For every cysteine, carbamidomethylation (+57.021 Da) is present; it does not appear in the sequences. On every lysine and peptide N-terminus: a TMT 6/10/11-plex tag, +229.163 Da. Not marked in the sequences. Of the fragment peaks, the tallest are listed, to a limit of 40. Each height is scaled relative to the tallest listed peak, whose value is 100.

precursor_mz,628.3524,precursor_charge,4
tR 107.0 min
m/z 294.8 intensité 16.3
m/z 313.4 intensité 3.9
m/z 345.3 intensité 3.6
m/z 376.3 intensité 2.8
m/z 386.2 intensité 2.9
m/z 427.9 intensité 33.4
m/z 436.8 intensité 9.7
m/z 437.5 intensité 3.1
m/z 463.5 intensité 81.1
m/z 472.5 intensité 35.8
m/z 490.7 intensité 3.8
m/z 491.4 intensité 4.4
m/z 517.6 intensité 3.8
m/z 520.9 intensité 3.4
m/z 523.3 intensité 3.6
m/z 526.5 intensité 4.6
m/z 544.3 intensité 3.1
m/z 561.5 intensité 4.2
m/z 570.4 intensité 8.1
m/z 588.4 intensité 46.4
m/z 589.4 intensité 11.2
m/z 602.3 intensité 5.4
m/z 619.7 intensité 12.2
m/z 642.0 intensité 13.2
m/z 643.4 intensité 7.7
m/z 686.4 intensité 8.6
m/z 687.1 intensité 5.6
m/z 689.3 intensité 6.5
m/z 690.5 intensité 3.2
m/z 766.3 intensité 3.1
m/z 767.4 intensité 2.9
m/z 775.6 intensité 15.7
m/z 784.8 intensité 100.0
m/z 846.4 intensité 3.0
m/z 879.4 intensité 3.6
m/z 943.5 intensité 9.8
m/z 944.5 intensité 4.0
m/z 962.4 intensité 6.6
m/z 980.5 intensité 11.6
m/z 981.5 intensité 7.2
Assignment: NVTVQTAPVPGSAAADLTPDK
Certainty: 90%
PTMs: only the fixed ones; Monoisotopic mass: 2509.3794 Da; Bonds covered: 9 of 20; Protein's organism: Paratrimastix pyriformis; Observed mass: 2509.380 Da
Assignments: y1 +K 376.3, y2 +D 491.4, y3 +P 588.4, y3++ 294.8, y4 +T 689.3, y4++ 345.3, y12++ 686.4, y14++ +PV 784.8, b3 +NVT 544.3, b4 +V 643.4, b6++ +QT 436.8, b7 +A 943.5, b7++ 472.5, y14-H2O++ 775.6, y3-H2O or b9++ 570.4, y3 M+1 589.4, y4 M+1 690.5, b7 M+1 944.5

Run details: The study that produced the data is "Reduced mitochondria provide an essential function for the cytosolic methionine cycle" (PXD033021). Origin (species): Paratrimastix pyriformis. Recorded for this sample: material: cells; tmt channels: differential centrifugation subcellular fractions (LOPIT). Protein digestion was performed with trypsin. Mass spectrometer: Orbitrap Fusion. Fragmentation method: CID. Expect fragment mass errors of up to 0.5 m/z.